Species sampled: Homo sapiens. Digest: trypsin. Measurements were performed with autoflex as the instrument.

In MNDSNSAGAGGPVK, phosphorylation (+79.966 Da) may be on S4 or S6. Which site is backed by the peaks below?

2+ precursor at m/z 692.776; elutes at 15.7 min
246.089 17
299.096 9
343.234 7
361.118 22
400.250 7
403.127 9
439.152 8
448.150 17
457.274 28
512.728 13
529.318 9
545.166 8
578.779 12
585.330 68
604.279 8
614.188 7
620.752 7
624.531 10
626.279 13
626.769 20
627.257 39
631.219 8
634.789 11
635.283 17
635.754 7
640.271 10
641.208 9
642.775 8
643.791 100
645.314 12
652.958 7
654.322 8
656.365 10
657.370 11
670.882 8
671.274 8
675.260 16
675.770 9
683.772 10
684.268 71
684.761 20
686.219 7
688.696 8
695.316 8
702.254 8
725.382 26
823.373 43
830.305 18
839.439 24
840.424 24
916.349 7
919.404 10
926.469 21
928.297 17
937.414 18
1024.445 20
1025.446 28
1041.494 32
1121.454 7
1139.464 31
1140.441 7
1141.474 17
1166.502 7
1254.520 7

The modification is located at S6, i.e. MNDSNS(ph)AGAGGPVK. There is a fit between b4+ at 448.150, y9+ at 823.373 and y10+ at 937.414 and S6, and none between b4+ at 448.150, y9+ at 823.373 and y10+ at 937.414 and S4.

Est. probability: 99%
What each peak is: 343.234 [y3+ +PVK] | 400.250 [y4+ +G] | 457.274 [y5+ +G] | 585.330 [y7+ +GA] | 656.365 [y8+ +A] | 823.373 [y9+ +S(ph)] | 937.414 [y10+ +N] | 1024.445 [y11+ +S] | 512.728 [y11++] | 1139.464 [y12+ +D] | 627.257 [y13++ +N] | 246.089 [b2+ +MN] | 361.118 [b3+ +D] | 448.150 [b4+ +S] | 928.297 [b9+] | 725.382 [y9-H3PO4+] | 839.439 [y10-H3PO4+] | 919.404 [y10-H2O+] | 926.469 [y11-H3PO4+] | 1041.494 [y12-H3PO4+] | 1121.454 [y12-H2O+] | 545.166 [b5-NH3+] | 631.219 [b6-H3PO4+] | 702.254 [b7-H3PO4+] | 830.305 [b9-H3PO4+] | 643.791 [precursor-H3PO4++] | 683.772 [precursor-H2O++] | 684.268 [precursor-NH3++]